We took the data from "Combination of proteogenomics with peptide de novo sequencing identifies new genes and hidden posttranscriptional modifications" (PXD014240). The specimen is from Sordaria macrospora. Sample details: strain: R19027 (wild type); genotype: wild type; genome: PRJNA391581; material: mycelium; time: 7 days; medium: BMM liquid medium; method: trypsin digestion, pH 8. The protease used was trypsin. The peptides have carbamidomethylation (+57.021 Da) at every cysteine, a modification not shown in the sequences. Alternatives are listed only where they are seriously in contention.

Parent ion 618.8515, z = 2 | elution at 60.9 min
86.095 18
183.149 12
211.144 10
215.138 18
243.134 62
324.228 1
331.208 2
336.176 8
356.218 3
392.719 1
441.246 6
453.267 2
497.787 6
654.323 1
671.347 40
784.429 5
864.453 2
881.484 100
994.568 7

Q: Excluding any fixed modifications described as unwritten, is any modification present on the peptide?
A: No, nothing to report.

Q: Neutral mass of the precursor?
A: 1235.688 Da, from (m/z − 1.00728) × 2.

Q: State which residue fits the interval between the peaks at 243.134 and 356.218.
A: Between the peaks lies a gap of 113.084, matching leucine or isoleucine (L/I), for which the residue mass is 113.084.

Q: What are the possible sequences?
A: IEIPLPNEVGR
How sure: 0.99
Competing matches: none in contention

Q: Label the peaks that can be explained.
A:
331.208  y3
671.347  y6
336.176  y6^2
784.429  y7
392.719  y7^2
881.484  y8
441.246  y8^2
994.568  y9
497.787  y9^2
243.134  b2
356.218  b3
453.267  b4
654.323  y6-NH3
864.453  y8-NH3
215.138  a2
183.149  int. IP-CO
211.144  int. IP
324.228  int. IPL
86.095  immonium L/I

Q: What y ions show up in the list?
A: y3, y6, y7, y8 and y9.